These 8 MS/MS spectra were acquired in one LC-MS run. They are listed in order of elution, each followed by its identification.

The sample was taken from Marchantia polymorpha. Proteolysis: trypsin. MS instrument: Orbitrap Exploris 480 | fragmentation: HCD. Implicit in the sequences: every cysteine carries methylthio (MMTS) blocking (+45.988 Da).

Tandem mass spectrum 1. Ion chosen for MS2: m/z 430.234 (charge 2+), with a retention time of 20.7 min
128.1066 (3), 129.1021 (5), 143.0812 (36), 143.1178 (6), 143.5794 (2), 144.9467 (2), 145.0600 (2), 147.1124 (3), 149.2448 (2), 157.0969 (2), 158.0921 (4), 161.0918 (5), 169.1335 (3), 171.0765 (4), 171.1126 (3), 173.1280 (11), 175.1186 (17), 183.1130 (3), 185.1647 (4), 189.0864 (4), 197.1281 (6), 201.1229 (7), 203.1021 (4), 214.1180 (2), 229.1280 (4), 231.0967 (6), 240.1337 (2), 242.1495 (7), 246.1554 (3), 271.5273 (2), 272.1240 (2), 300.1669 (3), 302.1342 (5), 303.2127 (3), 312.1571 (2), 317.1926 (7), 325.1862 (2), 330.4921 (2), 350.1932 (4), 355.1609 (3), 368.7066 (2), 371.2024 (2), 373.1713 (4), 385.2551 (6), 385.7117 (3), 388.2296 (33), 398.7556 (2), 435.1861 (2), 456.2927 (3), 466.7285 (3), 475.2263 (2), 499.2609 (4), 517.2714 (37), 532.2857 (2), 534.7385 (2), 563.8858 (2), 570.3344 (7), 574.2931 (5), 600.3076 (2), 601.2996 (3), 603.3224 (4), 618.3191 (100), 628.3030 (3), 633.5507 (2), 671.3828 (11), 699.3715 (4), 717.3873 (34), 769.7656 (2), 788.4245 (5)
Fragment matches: 175.1186 y1 +R, 246.1554 y2 +A, 317.1926 y3 +A, 388.2296 y4 +A, 517.2714 y5 +E, 618.3191 y6 +T, 717.3873 y7 +V, 788.4245 y8 +A, 143.0812 b2 +AA, 242.1495 b3 +V, 158.0921 y1-NH3, 229.1280 y2-NH3, 300.1669 y3-NH3, 371.2024 y4-NH3, 499.2609 y5-H2O, 600.3076 y6-H2O, 699.3715 y7-H2O, 350.1932 y7-H2O^2, 385.7117 y8-H2O^2, 325.1862 b4-H2O, 143.1178 int AV-CO, 171.1126 int AV, 173.1280 int VT-CO, 183.1130 int VT-H2O, 201.1229 int VT, 203.1021 int TE-CO, 214.1180 int AAA, 231.0967 int TE, 272.1240 int EAA, 302.1342 int TEA, 373.1713 int TEAA
Leading candidate: AAVTEAAAR
ID confidence: confident

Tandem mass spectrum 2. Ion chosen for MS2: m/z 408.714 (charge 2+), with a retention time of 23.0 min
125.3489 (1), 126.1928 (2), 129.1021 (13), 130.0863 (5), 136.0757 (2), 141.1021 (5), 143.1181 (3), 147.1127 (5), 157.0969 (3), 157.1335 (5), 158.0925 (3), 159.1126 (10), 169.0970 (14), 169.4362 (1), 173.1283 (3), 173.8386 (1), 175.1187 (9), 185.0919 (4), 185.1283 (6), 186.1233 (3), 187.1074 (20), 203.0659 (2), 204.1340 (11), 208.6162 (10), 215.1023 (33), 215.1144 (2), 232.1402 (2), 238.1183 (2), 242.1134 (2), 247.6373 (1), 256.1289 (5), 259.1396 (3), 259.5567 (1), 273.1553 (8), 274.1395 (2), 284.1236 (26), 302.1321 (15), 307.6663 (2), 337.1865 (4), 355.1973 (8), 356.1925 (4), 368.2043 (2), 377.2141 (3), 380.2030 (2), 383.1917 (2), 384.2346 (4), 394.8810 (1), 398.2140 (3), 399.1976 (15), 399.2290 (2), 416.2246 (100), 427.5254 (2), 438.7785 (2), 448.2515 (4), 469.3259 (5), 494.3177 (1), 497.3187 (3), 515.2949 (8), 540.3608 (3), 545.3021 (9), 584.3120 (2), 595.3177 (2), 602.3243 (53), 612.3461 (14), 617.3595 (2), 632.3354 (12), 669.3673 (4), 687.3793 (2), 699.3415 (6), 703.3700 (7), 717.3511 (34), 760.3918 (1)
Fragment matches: 175.1187 y1 +R, 232.1402 y2 +G, 416.2246 y4 +PS, 208.6162 y4^2, 515.2949 y5 +V, 602.3243 y6 +S, 717.3511 y7 +D, 215.1023 b2 +VD, 302.1321 b3 +S, 158.0925 y1-NH3, 215.1144 y2-NH3, 398.2140 y4-H2O, 399.1976 y4-NH3, 584.3120 y6-H2O, 699.3415 y7-H2O, 284.1236 b3-H2O, 383.1917 b4-H2O, 187.1074 a2, 274.1395 a3, 157.0969 int PS-CO, 185.0919 int PS, 203.0659 int DS, 242.1134 int PSG
Leading candidate: VDSVPSGR
ID confidence: confident

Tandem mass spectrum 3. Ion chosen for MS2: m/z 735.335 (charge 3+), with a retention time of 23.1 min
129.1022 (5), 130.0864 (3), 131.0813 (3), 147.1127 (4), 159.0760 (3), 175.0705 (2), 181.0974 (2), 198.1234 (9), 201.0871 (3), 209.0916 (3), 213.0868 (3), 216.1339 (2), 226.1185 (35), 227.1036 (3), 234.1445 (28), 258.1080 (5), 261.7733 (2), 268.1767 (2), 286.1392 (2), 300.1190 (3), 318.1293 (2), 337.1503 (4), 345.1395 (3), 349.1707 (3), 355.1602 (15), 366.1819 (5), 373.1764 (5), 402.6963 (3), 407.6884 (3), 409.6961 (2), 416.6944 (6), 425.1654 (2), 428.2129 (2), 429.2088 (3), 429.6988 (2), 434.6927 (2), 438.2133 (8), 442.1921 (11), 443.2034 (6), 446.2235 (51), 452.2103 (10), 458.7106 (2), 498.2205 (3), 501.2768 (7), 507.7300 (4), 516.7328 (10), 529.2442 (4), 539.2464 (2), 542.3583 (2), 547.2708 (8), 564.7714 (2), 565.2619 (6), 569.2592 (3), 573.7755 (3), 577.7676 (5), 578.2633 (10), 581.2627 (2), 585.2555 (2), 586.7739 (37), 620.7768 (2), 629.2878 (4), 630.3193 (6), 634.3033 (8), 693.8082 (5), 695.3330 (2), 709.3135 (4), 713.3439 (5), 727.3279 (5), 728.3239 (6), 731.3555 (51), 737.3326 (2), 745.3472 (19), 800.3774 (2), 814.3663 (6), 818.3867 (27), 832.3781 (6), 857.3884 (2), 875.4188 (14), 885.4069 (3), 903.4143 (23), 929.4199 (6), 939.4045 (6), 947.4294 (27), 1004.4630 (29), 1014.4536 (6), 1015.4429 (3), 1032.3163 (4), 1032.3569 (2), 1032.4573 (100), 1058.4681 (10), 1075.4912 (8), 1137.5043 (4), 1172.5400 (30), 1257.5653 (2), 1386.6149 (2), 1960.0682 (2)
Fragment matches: 147.1127 y1 +K, 234.1445 y2 +S, 349.1707 y3 +D, 446.2235 y4 +P, 547.2708 y5 +T, 634.3033 y6 +S, 731.3555 y7 +P, 366.1819 y7^2, 818.3867 y8 +S, 409.6961 y8^2, 947.4294 y9 +E, 1075.4912 y10 +Q, 1172.5400 y11 +P, 586.7739 y11^2, 501.2768 b4, 630.3193 b5 +E, 745.3472 b6 +D, 373.1764 b6^2, 832.3781 b7 +S, 416.6944 b7^2, 903.4143 b8 +A, 452.2103 b8^2, 1032.4573 b9 +E, 516.7328 b9^2, 565.2619 b10^2 +P, 1257.5653 b11 +Q, 629.2878 b11^2, 1386.6149 b12 +E, 693.8082 b12^2, 129.1022 y1-H2O, 130.0864 y1-NH3, 216.1339 y2-H2O, 428.2129 y4-H2O, 713.3439 y7-H2O, 800.3774 y8-H2O, 929.4199 y9-H2O, 1058.4681 y10-NH3, 529.2442 y10-H2O^2, 577.7676 y11-H2O^2, 578.2633 y11-NH3^2, 268.1767 b2-NH3, 728.3239 b6-NH3, 814.3663 b7-H2O, 407.6884 b7-H2O^2, 885.4069 b8-H2O, 443.2034 b8-H2O^2, 1014.4536 b9-H2O, 507.7300 b9-H2O^2, 620.7768 b11-NH3^2, 875.4188 a8, 1004.4630 a9, 131.0813 int SA-CO, 159.0760 int SA, 198.1234 int PQ-CO, 201.0871 int AE, 209.0916 int EP-H2O, 213.0868 int PD, 226.1185 int PQ, 227.1036 int EP, 258.1080 int QE, 286.1392 int PST, 300.1190 int PDS, 337.1503 int EPQ-H2O, 345.1395 int QES, 355.1602 int EPQ, 442.1921 int PQES, 498.2205 int PSTPD, 539.2464 int PQESP
Leading candidate: KRTDEDSAEPQESPSTPDSK
ID confidence: confident

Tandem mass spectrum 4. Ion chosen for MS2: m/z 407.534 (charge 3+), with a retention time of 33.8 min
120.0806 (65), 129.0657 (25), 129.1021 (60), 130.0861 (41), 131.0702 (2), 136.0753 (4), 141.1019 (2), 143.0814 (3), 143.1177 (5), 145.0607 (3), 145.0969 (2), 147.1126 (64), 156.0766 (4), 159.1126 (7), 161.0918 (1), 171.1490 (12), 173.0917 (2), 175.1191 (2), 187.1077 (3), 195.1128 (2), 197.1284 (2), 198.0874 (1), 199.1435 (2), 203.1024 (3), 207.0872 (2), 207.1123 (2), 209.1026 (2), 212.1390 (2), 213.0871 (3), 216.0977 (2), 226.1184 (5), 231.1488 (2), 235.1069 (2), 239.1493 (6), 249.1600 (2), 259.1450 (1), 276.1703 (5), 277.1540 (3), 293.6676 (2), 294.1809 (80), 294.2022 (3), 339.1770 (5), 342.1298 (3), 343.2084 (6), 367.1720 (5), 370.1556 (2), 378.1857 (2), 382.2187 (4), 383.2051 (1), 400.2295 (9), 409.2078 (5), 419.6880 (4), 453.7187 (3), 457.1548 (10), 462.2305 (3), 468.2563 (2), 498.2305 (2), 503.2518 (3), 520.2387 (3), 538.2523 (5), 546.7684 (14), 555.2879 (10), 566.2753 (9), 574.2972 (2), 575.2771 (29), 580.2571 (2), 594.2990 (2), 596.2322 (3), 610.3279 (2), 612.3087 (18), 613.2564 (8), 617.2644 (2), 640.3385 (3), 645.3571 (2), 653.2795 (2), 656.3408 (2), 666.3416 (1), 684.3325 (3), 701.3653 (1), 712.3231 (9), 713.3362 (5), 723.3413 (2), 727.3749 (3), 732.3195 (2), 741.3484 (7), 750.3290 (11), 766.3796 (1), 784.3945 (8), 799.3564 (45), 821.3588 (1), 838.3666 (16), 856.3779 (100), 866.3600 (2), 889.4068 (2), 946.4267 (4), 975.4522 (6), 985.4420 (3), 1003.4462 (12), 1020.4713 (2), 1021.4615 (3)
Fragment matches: 147.1126 y1 +K, 294.1809 y2 +F, 409.2078 y3 +D, 538.2523 y4 +E, 653.2795 y5 +D, 750.3290 y6 +P, 453.7187 y7^2 +R, 503.2518 y8^2 +V, 546.7684 y9^2 +S, 575.2771 y10^2 +G, 129.0657 b2 +AG, 216.0977 b3 +S, 129.1021 y1-H2O, 130.0861 y1-NH3, 276.1703 y2-H2O, 277.1540 y2-NH3, 520.2387 y4-H2O, 732.3195 y6-H2O, 889.4068 y7-NH3, 566.2753 y10-H2O^2, 198.0874 b3-H2O, 145.0607 int GS, 159.1126 int SV-CO, 187.1077 int SV, 213.0871 int PD, 342.1298 int PDE, 343.2084 int SVR, 400.2295 int GSVR, 457.1548 int PDED, 468.2563 int VRPD, 498.2305 int RPDE, 120.0806 immonium F
Leading candidate: AGSVRPDEDFK
ID confidence: confident

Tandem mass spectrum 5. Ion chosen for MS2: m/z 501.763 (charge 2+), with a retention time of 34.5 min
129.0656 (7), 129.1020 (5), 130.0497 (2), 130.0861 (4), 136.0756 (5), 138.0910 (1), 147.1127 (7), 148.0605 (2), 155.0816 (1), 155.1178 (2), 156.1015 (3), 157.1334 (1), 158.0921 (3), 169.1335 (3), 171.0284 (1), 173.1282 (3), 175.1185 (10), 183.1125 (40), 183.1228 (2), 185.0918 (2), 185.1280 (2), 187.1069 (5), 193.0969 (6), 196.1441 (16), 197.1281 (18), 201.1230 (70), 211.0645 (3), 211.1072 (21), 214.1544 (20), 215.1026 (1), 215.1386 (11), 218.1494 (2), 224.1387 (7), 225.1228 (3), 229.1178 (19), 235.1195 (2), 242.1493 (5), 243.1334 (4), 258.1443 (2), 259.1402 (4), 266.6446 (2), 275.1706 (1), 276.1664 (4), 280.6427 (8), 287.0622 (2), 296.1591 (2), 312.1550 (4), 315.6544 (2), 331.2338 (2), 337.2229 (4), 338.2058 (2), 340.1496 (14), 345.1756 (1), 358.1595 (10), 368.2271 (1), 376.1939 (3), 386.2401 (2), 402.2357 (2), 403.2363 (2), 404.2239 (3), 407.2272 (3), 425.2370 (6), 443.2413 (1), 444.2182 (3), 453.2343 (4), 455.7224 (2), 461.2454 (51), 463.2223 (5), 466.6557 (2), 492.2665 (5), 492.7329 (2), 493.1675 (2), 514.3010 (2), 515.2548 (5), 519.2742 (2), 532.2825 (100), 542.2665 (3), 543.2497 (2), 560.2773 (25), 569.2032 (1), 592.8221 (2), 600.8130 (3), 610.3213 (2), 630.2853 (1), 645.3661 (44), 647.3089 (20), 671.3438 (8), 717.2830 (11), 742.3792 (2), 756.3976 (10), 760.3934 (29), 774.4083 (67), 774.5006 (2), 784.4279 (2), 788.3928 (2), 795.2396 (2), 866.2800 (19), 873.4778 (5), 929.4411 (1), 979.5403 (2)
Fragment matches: 175.1185 y1 +R, 276.1664 y2 +T, 404.2239 y3 +Q, 461.2454 y4 +G, 532.2825 y5 +A, 266.6446 y5^2, 645.3661 y6 +I, 774.4083 y7 +E, 873.4778 y8 +V, 229.1178 b2 +EV, 358.1595 b3 +E, 158.0921 y1-NH3, 259.1402 y2-NH3, 444.2182 y4-NH3, 515.2548 y5-NH3, 756.3976 y7-H2O, 211.1072 b2-H2O, 340.1496 b3-H2O, 453.2343 b4-H2O, 201.1230 a2, 129.0656 int AG, 157.1334 int IA-CO, 185.1280 int IA, 215.1386 int EI-CO, 225.1228 int EI-H2O, 242.1493 int IAG, 243.1334 int EI
Leading candidate: EVEIAGQTR
ID confidence: confident

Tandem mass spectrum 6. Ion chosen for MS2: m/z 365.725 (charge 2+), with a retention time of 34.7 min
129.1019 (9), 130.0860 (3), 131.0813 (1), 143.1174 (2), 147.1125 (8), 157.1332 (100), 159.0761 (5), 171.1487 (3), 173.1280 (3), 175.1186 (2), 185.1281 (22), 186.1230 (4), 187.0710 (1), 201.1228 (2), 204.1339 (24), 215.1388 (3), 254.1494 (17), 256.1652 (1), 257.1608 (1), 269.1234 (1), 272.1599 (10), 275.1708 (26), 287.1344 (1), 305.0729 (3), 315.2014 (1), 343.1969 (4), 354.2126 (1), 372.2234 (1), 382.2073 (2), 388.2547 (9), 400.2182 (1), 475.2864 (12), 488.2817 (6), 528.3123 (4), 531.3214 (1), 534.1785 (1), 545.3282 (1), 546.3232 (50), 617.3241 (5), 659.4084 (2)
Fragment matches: 147.1125 y1 +K, 204.1339 y2 +G, 275.1708 y3 +A, 388.2547 y4 +L, 475.2864 y5 +S, 546.3232 y6 +A, 659.4084 y7 +I, 185.1281 b2 +AI, 256.1652 b3 +A, 343.1969 b4 +S, 129.1019 y1-H2O, 130.0860 y1-NH3, 186.1230 y2-H2O, 257.1608 y3-H2O, 528.3123 y6-H2O, 157.1332 a2, 315.2014 a4, 131.0813 int AS-CO, 159.0761 int AS, 173.1280 int SL-CO, 201.1228 int SL, 254.1494 int IAS-H2O, 272.1599 int IAS
Leading candidate: AIASLAGK
ID confidence: confident

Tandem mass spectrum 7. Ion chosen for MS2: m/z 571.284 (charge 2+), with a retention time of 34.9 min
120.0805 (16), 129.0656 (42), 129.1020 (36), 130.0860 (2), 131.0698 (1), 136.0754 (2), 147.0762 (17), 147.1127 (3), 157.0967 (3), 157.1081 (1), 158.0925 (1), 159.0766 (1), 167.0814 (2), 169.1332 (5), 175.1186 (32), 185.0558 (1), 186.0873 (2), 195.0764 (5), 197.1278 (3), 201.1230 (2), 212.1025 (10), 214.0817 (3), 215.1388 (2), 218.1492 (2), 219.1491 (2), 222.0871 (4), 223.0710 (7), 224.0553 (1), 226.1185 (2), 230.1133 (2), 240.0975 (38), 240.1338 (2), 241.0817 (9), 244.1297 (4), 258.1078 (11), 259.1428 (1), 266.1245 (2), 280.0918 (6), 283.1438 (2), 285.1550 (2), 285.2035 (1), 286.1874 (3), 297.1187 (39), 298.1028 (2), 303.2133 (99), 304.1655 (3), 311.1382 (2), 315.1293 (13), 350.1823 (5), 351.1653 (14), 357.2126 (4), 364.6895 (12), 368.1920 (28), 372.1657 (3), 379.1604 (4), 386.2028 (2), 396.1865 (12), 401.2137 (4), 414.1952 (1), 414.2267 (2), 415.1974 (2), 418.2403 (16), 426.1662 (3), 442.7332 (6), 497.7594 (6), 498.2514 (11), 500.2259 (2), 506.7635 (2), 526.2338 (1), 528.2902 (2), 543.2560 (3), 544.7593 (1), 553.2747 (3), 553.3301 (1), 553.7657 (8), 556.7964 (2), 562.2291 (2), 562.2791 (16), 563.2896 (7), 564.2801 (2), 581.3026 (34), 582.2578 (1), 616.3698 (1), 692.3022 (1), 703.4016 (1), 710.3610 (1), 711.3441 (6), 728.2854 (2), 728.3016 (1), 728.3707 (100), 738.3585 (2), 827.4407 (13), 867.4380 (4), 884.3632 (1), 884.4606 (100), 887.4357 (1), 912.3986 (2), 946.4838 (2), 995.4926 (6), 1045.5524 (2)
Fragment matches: 175.1186 y1 +R, 303.2133 y2 +K, 418.2403 y3 +D, 581.3026 y4 +Y, 728.3707 y5 +F, 364.6895 y5^2, 827.4407 y6 +V, 414.2267 y6^2, 884.4606 y7 +G, 442.7332 y7^2, 506.7635 y8^2 +Q, 258.1078 b2 +EQ, 315.1293 b3 +G, 414.1952 b4 +V, 157.1081 y1-H2O, 158.0925 y1-NH3, 285.2035 y2-H2O, 286.1874 y2-NH3, 401.2137 y3-NH3, 563.2896 y4-H2O, 564.2801 y4-NH3, 710.3610 y5-H2O, 711.3441 y5-NH3, 867.4380 y7-NH3, 995.4926 y8-NH3, 497.7594 y8-H2O^2, 498.2514 y8-NH3^2, 240.0975 b2-H2O, 241.0817 b2-NH3, 297.1187 b3-H2O, 298.1028 b3-NH3, 396.1865 b4-H2O, 543.2560 b5-H2O, 230.1133 a2, 386.2028 a4, 562.2791 precursor-H2O^2, 129.1020 int GV-CO, 157.0967 int GV, 186.0873 int QG, 244.1297 int DK, 283.1438 int FY-CO, 285.1550 int QGV, 304.1655 int GVF, 311.1382 int FY, 426.1662 int FYD, 120.0805 immonium F, 136.0754 immonium Y
Leading candidate: EQGVFYDKR
ID confidence: confident
Further peaks fit a co-eluting peptide: PVENSPASTLK (2+, m/z 571.81): 147.1127 y1, 197.1278 b2, 616.3698 y6, 703.4016 y7, 946.4838 y9, 1045.5524 y10

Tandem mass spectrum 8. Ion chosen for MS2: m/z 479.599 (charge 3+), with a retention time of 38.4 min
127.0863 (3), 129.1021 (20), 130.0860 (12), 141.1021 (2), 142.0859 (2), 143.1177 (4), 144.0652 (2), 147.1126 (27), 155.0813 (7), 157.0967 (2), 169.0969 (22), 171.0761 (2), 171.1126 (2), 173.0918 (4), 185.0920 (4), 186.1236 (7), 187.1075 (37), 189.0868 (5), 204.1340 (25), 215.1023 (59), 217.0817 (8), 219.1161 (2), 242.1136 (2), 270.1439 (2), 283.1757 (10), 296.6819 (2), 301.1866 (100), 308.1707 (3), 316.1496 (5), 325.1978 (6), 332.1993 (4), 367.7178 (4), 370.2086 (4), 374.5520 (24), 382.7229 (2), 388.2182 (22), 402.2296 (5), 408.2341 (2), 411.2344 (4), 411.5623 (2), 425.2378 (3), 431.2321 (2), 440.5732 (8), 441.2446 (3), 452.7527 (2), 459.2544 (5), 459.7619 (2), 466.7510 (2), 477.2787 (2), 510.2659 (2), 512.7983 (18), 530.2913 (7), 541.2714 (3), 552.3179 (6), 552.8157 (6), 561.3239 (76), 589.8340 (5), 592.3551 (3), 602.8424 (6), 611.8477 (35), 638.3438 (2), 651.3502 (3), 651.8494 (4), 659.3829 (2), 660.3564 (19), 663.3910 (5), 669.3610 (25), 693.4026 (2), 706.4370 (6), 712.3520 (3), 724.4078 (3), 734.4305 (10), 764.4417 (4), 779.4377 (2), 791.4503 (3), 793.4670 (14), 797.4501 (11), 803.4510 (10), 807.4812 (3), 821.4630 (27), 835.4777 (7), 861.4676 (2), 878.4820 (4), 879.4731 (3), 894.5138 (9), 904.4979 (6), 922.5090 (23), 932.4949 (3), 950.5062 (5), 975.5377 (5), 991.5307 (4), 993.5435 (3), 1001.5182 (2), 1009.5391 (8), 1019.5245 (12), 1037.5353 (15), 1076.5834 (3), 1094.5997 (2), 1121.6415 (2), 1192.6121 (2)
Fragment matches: 147.1126 y1 +K, 204.1340 y2 +G, 301.1866 y3 +P, 388.2182 y4 +S, 459.2544 y5 +A, 530.2913 y6 +A, 797.4501 y9 +PGL, 477.2787 y10^2 +R, 512.7983 y11^2 +A, 1121.6415 y12 +P, 561.3239 y12^2, 374.5520 y12^3, 611.8477 y13^2 +T, 408.2341 y13^3, 669.3610 y14^2 +D, 215.1023 b2 +VD, 316.1496 b3 +T, 129.1021 y1-H2O, 130.0860 y1-NH3, 186.1236 y2-H2O, 283.1757 y3-H2O, 370.2086 y4-H2O, 441.2446 y5-H2O, 779.4377 y9-H2O, 552.3179 y12-H2O^2, 552.8157 y12-NH3^2, 602.8424 y13-H2O^2, 660.3564 y14-H2O^2, 187.1075 a2, 127.0863 int PG-CO, 141.1021 int PA-CO, 143.1177 int GL-CO, 155.0813 int PG, 157.0967 int SP-CO, 169.0969 int PA, 171.1126 int GL, 185.0920 int SP, 189.0868 int DT-CO, 217.0817 int DT, 242.1136 int SPG, 270.1439 int TPA, 325.1978 int PAR, 592.3551 int PARPGL
Leading candidate: VDTPARPGLAASPGK
ID confidence: confident